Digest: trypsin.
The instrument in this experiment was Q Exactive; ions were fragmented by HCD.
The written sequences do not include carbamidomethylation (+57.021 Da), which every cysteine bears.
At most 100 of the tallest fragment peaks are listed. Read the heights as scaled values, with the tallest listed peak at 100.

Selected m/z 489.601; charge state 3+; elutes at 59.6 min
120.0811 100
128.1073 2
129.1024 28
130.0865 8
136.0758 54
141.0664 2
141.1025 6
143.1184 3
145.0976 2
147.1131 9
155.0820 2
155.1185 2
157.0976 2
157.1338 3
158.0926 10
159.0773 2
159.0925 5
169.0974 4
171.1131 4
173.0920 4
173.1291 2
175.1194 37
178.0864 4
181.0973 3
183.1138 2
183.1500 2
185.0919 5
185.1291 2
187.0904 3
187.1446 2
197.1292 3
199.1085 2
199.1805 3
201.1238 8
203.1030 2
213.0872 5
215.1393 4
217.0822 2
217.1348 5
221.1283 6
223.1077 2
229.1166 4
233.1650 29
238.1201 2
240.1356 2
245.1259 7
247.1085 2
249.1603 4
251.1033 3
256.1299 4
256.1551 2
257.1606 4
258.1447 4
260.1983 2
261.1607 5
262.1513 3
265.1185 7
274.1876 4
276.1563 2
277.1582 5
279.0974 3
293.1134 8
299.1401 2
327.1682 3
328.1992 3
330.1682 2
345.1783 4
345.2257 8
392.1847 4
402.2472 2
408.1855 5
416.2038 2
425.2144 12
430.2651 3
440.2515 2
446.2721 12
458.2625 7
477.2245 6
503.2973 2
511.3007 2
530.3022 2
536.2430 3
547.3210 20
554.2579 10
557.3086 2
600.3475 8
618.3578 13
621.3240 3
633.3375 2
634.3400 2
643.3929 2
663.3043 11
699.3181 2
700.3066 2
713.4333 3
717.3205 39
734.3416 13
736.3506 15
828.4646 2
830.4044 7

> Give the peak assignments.
y1 +R: 175.1194
y2 +V: 274.1876
y3 +A: 345.2257
y4 +T: 446.2721
y5 +T: 547.3210
y6 +A: 618.3578
b3 +KTD: 345.1783
b3^2+: 173.0920
b4 +I: 458.2625
b5 +Y: 621.3240
b6 +D: 736.3506
y1-17: 158.0926
y2-17: 257.1606
y3-17: 328.1992
y6-18: 600.3475
y7-18: 713.4333
y8-18: 828.4646
b3-18: 327.1682
b4-18: 440.2515
a4: 430.2651
int(TDI): 330.1682
int(DIY): 392.1847
Y immonium: 136.0758

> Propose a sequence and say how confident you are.
KTDIYDIATTAVR [99%]

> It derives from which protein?
Uncharacterized protein (TDE_1586, Q73MC3), residues 77 to 89.

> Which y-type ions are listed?
y1, y2, y3, y4, y5 and y6.

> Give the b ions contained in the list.
b3, b4, b5 and b6.

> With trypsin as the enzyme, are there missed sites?
1; cleavage was missed after K1.